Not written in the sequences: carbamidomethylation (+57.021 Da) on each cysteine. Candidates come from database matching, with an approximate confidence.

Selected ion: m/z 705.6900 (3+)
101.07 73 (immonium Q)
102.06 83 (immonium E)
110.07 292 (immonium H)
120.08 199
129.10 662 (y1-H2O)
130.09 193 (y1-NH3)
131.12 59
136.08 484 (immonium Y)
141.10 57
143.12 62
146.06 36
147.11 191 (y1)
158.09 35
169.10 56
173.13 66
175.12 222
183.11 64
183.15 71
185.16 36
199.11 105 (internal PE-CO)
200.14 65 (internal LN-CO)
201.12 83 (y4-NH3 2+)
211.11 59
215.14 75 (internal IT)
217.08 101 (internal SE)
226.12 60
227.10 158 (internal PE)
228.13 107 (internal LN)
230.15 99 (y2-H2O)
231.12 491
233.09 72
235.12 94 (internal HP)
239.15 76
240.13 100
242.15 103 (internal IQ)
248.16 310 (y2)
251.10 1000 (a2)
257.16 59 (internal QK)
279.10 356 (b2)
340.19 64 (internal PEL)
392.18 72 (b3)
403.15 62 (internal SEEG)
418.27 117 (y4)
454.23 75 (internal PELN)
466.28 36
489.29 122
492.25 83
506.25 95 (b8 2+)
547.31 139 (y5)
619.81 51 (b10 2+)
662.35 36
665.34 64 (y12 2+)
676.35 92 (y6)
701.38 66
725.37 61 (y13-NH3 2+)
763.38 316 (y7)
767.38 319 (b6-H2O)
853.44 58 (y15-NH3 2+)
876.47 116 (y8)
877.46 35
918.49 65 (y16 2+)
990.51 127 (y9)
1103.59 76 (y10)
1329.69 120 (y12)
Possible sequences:
- DYIQKHPELNISEEGITK isolated at M+1	90%
Elemental formula: C93H148N24O32
Source protein: Nucleolar transcription factor 1 (UBTF, P17480)
Precursor neutral mass: 2114.048 Da (M+1 peak)
Order not shown by the fragments: D1-Y2, Q4-H6, P7-E8, G15-I16

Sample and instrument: The sample material stems from Homo sapiens. The sample: strain: primary human umbilical vein endothelial cells (HUVEC); material: cells; extract: nuclear protein fraction; treatment: untreated control; method: Q Exactive, data-dependent label-free. Cleaved with trypsin. Precursor fragmentation: HCD.